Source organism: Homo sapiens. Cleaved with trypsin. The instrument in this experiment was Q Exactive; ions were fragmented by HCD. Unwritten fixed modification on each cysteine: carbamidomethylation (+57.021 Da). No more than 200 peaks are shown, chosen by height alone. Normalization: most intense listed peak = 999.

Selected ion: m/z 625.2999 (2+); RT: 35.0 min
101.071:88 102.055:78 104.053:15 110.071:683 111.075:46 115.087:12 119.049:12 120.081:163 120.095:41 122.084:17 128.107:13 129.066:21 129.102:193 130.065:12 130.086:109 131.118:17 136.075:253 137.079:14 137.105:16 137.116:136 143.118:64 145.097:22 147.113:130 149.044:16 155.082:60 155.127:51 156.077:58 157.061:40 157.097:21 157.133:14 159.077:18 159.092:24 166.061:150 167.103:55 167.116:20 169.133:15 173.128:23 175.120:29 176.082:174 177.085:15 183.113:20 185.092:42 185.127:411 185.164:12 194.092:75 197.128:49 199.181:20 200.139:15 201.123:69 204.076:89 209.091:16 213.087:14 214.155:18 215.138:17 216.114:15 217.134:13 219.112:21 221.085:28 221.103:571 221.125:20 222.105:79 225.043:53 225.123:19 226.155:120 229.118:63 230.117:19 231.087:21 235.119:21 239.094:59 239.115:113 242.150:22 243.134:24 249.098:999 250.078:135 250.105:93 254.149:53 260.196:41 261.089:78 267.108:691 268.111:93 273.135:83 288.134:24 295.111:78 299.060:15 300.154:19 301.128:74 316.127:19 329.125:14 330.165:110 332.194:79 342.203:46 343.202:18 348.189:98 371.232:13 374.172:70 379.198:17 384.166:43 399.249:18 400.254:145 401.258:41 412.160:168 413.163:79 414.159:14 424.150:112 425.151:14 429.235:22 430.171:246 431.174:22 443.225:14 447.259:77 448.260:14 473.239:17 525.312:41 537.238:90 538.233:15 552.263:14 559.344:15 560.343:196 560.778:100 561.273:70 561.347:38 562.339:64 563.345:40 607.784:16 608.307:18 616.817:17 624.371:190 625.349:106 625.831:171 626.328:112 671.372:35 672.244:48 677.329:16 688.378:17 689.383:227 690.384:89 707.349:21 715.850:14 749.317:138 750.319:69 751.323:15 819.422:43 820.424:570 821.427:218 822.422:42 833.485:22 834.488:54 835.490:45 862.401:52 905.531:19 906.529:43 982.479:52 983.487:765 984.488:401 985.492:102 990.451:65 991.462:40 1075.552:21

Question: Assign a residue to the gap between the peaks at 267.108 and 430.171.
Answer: The separation is 163.063, consistent with tyrosine (Y) at residue mass 163.063.

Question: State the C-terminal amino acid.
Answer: R, that is, arginine.

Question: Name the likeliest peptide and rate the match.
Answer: EHYMELVYR[+10.0083]
Confidence: 99%

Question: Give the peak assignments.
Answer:
a_1 102.055
imm M 104.053
imm H 110.071
imm H 13C 111.075
imm Y 136.075
imm Y 13C 137.079
y_1-H2O 167.116
y_1 185.127
int. EL-CO 215.138
int. EL-H2O 225.123
a_2 239.115
int. EL 243.134
b_2-H2O 249.098
int. ME 261.089
b_2 267.108
b_2 13C 268.111
int. HY-CO 273.135
int. YM 295.111
int. HY 301.128
int. ELV 342.203
y_2 348.189
int. MEL 374.172
b_3-H2O 412.160
b_3-H2O 13C 413.163
int. YME 424.150
int. YME 13C 425.151
b_3 430.171
b_3 13C 431.174
y_3 447.259
y_3 13C 448.260
int. MELV 473.239
int. YMEL 537.238
y_8-NH3++ 552.263
y_4 560.343
y_8++ 560.778
y_4 13C 561.347
y_5-H2O 671.372
b_5-H2O 672.244
y_5 689.383
y_5 13C 690.384
y_6 820.424
y_6 13C 821.427
y_7 983.487
y_7 13C 984.488
y_7 13C2 985.492

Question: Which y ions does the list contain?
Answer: y1, y2, y3, y4, y5, y6, y7 and y8.

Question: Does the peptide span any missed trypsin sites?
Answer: There are none.